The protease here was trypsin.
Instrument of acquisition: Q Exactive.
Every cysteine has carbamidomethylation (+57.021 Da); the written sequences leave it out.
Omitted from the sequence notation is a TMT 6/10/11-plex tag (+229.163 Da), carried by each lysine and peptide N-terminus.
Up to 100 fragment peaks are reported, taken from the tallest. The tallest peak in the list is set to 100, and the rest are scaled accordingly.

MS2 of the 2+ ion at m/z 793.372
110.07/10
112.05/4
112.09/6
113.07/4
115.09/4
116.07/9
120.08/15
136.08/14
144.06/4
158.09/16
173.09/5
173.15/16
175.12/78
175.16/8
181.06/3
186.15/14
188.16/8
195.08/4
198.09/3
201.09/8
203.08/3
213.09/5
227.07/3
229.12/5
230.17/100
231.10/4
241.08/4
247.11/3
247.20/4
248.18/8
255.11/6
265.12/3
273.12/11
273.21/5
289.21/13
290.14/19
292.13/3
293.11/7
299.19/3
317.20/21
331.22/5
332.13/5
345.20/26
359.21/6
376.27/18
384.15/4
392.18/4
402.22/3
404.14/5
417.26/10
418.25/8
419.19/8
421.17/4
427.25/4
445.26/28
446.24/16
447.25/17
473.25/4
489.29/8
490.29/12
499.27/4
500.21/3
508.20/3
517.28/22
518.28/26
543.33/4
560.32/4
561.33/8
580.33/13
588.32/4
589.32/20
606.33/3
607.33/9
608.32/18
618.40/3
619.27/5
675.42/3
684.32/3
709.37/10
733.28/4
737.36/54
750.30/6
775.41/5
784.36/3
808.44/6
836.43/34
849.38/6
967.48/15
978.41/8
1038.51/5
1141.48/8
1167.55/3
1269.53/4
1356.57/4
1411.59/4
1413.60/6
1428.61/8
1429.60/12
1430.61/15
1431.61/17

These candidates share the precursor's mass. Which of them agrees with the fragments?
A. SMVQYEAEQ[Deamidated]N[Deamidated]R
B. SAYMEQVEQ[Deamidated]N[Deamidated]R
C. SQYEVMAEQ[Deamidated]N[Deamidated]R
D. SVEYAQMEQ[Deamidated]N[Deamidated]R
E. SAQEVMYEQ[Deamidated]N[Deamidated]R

Candidate C. b and y ions matched in the spectrum: 9 for A, 7 for B, 17 for C, 7 for D and 7 for E.

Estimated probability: 99%
Fragment ions:
- imm(R-NH3), 112.09
- imm(Y), 136.08
- y1-NH3, 158.09
- y1, 175.12
- tag ion, 230.17
- y2-NH3, 273.12
- a1, 289.21
- y2, 290.14
- b1, 317.20
- internal-MAE, 332.13
- internal-YEV, 392.18
- a2, 417.26
- y3, 419.19
- internal-QYE, 421.17
- b2-H2O, 427.25
- b2, 445.26
- a3, 580.33
- b3, 608.32
- y5, 619.27
- a4, 709.37
- y6-NH3, 733.28
- b4, 737.36
- y6, 750.30
- prec-H2O²⁺, 784.36
- a5, 808.44
- b5, 836.43
- y7, 849.38
- b6, 967.48
- y8, 978.41
- b7, 1038.51
- y9, 1141.48
- b8, 1167.55
- y10, 1269.53